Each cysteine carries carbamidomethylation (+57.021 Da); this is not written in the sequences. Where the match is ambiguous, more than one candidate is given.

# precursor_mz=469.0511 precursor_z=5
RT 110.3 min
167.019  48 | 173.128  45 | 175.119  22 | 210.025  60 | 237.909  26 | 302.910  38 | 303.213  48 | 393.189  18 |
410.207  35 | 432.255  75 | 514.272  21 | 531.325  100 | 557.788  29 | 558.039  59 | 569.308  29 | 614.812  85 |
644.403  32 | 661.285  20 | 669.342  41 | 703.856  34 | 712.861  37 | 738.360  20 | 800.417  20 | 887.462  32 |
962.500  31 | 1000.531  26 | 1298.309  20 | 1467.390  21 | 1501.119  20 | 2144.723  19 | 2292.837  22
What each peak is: {"175.119": "y1", "303.213": "y2", "432.255": "y3", "531.325": "y4", "644.403": "y5", "962.500": "y8", "614.812": "y10^2+", "410.207": "y10^3+", "887.462": "b8", "1000.531": "b9", "173.128": "a2"}
Matches:
* LSSSQRDILLHEASCIVEKR (90%)
Modified residues: only the fixed ones
Chemical formula: C98H169N31O33S
Calculated mass: 2340.2220 Da
Error: -1.2 ppm
Share of listed intensity explained: 47%
Bonds covered: 9 of 19
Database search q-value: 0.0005
Precursor neutral mass: 2340.219 Da
Residues the ladder does not order: L1-I8, H11-E12, A13-C15

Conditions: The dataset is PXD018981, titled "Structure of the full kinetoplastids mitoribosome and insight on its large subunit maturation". The study's record names Leishmania tarentolae and Trypanosoma cruzi cruzi. Cleavage enzyme: trypsin. The peptides were measured on Q Exactive.